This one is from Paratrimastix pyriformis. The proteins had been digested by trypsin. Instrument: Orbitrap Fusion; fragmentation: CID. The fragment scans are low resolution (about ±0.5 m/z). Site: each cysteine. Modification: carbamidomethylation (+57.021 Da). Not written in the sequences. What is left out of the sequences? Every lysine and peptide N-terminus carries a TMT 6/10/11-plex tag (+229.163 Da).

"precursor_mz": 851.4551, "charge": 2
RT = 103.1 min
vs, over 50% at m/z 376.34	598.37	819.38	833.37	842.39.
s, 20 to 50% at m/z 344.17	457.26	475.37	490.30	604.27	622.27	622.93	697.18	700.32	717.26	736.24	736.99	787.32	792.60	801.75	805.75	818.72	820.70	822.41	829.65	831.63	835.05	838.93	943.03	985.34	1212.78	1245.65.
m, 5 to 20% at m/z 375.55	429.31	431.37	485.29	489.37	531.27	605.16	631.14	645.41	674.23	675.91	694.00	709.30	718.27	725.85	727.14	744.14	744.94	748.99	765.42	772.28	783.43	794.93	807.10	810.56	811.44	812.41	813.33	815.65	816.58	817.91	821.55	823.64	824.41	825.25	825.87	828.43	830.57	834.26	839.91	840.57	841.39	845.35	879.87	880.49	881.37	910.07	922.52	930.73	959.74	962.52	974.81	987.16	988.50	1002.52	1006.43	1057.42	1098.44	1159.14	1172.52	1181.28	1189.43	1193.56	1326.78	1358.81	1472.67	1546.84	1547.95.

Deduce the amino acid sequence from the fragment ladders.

Converting the precursor at m/z 851.4551 (2+) to neutral mass gives 1700.896 Da.

y series, read from the C-terminus, starting from water plus a proton (19.018):
y1 376.34: +357.32 = K(+229.16)
y2 490.30: +113.96 = N
y4 765.42: +275.12 = maybe C(+57.02) + D, or F + Q, or M(+15.99) + Q; order not shown
y5 822.41: +56.99 = G
y6 985.34: +162.93 = Y
y7 1098.44: +113.10 = L/I
y8 1245.65: +147.21 = F
y9 1358.81: +113.16 = L/I
Final y -> MH+: 343.09 = N with the terminal +229.16

We read the b series from the N-terminus, starting from a proton (1.007):
b1 344.17: +343.16 = N with the terminal +229.16
b2 457.26: +113.09 = L/I
b3 604.27: +147.01 = F
b4 717.26: +112.99 = L/I
b5 880.49: +163.23 = Y
b 1212.78: +332.29 = a gap, left open
b 1326.78: +114.00 = N
What is left from the last b ion to MH+ less water: 357.11 = K(+229.16)

Result: NLFLYG(275.12 Da)NK, incomplete where a mass is shown. Mass does not tell L from I, so L stands for either.

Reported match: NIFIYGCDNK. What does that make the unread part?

275.12 = C(cam)D (calculated 275.058)
The peptide's calculated mass is 1700.896 Da.

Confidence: 99%
Ions assigned:
376.34 y_1
490.30 y_2
765.42 y_4
822.41 y_5
985.34 y_6
1098.44 y_7
1245.65 y_8
1358.81 y_9
344.17 b_1
457.26 b_2
604.27 b_3
717.26 b_4
880.49 b_5
1212.78 b_8
1326.78 b_9
700.32 b_4-NH3
429.31 a_2
842.39 prec-H2O++
718.27 b_4 isotope